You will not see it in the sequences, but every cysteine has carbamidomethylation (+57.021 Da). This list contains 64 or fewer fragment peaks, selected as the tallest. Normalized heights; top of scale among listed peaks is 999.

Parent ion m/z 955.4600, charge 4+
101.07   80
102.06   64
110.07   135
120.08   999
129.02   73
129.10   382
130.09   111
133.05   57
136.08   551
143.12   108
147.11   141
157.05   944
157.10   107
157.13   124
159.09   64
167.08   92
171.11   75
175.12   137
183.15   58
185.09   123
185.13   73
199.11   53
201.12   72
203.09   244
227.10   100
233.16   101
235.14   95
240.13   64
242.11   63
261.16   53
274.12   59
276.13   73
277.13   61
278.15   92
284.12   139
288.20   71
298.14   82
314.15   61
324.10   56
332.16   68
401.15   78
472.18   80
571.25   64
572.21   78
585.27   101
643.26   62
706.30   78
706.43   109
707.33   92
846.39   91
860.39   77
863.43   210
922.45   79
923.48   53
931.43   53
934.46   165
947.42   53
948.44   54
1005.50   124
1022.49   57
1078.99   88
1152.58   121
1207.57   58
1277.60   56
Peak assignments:
101.07,immonium Q
102.06,immonium E
110.07,immonium H
120.08,immonium F
129.10,y(1)-H2O
130.09,y(1)-NH3
147.11,y(1)
157.10,a(2)
167.08,b(2)-H2O
185.09,b(2)
284.12,PEG internal
707.33,y(6)
846.39,y(8)-NH3
863.43,y(8)
934.46,y(9)
1005.50,y(10)
1078.99,b(19) 2+
1152.58,y(11)
First choice: SPNCQGLMHLQGKPVCSFDPEGLIFAAGVNSEMVK selected as M+1 [55%]

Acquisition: The origin of the sample is Homo sapiens. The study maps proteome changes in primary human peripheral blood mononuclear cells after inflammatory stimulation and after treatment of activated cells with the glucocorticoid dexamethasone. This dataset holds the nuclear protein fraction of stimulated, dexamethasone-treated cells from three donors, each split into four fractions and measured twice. Conditions of this sample: material: peripheral blood mononuclear cells; treatment: inflammatory stimulation plus dexamethasone; extract: nuclear proteins; method: Q Exactive LC-MS/MS. Proteins were digested with trypsin. Fragmentation method: HCD.